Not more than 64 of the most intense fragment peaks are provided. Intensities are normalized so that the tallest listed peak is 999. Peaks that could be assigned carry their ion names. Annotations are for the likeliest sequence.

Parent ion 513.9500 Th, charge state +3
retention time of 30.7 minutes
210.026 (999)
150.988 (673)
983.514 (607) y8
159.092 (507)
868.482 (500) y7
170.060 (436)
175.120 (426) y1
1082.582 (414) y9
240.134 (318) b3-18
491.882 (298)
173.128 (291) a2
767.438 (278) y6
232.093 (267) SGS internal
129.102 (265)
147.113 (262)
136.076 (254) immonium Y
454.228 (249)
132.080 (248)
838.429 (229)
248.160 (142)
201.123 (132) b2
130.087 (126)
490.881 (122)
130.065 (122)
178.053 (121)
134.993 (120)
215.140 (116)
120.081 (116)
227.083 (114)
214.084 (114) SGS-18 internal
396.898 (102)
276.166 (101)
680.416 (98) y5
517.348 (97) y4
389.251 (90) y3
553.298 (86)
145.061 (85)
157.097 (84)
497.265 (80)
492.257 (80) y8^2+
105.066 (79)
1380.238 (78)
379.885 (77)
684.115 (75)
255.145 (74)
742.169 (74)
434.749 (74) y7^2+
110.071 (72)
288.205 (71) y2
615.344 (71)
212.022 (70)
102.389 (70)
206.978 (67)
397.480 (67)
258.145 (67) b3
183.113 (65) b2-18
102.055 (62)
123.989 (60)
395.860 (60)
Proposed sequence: ISGSLVDTSYKTLR (secure)
Chemical formula: C67H114N18O23 | Calculated mass: 1538.8304 Da | Precursor error: -1.5 ppm | Share of listed intensity explained: 38% | Cleavages seen: 11 of 13 | Order taken from the database: I1-S2, S4-L5

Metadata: The origin of the sample is Homo sapiens. The sample: material: ejaculated spermatozoa. enzyme=trypsin. Fragmentation used: HCD.